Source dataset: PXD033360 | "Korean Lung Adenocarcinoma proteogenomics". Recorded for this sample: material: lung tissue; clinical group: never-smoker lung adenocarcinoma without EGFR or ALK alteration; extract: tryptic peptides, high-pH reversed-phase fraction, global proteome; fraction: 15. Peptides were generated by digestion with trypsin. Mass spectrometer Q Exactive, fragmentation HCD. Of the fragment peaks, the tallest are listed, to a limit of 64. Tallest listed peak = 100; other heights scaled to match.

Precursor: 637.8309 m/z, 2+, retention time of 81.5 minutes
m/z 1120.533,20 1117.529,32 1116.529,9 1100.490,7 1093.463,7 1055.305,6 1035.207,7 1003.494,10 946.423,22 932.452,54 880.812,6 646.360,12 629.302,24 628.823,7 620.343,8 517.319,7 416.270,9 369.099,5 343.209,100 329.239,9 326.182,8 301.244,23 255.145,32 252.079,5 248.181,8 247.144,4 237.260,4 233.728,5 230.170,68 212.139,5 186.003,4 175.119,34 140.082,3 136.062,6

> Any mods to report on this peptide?
Yes. The peptide carries the following: a TMT 6/10/11-plex tag on the N-terminus.

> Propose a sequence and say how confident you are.
* [TMT6plex]-VSTENGDAPR, probability 99%

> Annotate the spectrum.
y3	343.209
whole tag	230.170
b7	932.452
y1	175.119
y2-NH3	255.145
y6	629.302
a1	301.244
y9	946.423
b4	646.360
b8	1003.494
b1	329.239
b2	416.270
y3-NH3	326.182
precursor-H2O^2	628.823
b3	517.319

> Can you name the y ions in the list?
y1, y3, y6 and y9.

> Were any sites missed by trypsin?
None present.